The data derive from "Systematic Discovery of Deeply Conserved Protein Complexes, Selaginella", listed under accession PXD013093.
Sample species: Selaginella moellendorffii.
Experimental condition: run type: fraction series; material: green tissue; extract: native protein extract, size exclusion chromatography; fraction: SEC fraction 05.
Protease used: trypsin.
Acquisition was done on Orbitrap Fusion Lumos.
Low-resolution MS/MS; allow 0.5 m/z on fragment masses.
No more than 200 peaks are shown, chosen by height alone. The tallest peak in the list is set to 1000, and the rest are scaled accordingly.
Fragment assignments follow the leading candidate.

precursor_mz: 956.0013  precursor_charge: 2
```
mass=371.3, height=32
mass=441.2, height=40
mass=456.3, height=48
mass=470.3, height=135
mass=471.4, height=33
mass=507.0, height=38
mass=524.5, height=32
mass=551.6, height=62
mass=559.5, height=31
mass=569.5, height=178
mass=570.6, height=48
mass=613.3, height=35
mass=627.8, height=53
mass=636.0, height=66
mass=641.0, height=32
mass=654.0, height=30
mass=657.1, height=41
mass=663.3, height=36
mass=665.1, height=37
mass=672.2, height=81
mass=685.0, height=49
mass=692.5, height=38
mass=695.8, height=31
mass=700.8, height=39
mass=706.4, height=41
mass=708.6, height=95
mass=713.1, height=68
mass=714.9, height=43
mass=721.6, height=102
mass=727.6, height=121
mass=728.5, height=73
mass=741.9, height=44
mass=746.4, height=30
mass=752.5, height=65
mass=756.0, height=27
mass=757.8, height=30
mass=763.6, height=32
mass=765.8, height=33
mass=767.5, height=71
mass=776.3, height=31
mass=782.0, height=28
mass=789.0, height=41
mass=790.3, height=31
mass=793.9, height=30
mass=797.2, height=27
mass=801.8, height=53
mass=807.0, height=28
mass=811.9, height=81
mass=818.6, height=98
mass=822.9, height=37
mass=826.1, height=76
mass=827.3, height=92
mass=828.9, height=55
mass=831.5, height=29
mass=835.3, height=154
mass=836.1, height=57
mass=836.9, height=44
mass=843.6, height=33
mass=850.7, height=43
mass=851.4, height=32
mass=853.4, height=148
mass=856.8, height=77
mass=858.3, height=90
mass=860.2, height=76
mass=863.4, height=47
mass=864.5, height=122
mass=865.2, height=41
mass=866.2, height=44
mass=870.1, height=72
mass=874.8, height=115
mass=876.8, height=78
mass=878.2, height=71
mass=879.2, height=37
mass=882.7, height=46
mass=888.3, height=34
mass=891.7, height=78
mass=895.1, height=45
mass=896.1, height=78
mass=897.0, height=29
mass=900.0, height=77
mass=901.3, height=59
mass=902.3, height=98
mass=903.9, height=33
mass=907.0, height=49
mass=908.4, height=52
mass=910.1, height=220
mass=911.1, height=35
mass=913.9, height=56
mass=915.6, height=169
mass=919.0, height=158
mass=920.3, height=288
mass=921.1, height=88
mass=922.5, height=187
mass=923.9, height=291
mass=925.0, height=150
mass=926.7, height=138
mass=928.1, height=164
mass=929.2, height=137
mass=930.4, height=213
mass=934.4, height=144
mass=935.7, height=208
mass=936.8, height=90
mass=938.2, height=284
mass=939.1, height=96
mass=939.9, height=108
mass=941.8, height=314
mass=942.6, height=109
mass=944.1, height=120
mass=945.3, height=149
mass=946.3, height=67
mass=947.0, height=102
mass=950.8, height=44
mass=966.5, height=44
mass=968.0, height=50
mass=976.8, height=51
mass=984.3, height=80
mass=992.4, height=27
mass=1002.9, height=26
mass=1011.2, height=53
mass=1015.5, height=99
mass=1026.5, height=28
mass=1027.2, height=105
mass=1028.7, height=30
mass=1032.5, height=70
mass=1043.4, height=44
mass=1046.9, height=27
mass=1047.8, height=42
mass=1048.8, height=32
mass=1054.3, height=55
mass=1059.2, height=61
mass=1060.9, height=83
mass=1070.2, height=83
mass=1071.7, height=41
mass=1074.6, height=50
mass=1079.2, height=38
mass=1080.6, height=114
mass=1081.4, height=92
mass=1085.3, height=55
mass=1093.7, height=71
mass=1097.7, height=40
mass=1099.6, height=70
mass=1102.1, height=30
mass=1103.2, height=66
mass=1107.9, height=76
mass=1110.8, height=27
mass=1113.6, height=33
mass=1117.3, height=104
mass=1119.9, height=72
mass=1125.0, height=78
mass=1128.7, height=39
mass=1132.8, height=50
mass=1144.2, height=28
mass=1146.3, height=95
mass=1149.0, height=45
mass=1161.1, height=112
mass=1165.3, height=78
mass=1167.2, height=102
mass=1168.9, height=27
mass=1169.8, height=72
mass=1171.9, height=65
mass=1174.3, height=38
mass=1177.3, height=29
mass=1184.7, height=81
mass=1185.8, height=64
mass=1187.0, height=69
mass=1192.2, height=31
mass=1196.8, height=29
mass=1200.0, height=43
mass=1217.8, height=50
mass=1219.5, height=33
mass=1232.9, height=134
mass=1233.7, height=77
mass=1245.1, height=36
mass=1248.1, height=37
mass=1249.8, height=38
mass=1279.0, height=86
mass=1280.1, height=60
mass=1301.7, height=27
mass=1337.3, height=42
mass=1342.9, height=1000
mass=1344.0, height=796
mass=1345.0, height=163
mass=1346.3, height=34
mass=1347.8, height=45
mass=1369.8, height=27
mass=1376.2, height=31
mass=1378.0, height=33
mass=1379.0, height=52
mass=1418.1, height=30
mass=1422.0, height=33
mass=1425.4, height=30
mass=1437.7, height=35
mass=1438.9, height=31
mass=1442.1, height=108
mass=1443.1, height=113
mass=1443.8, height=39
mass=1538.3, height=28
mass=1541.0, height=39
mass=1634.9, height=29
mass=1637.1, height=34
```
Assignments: 470.3: b4; 471.4: b4 iso1; 569.5: b5; 570.6: b5 iso1; 672.2: y11^2+; 721.6: y12^2+; 727.6: y6; 728.5: y6 iso1; 947.0: precursor-18^2+; 1080.6: y9-18; 1184.7: b10; 1185.8: b10 iso1; 1342.9: y11; 1344.0: y11 iso1
Putative peptide: IQEVVPM[+15.9949]DQQPELIQK (0.85)
Modified residues: oxidation on M7; Calculated monoisotopic mass: 1909.9819 Da; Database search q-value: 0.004; Taxon: Selaginella moellendorffii; Measured neutral mass: 1909.988 Da; Stretches of unproven order: I1-V4, P6-Q10, P11-K16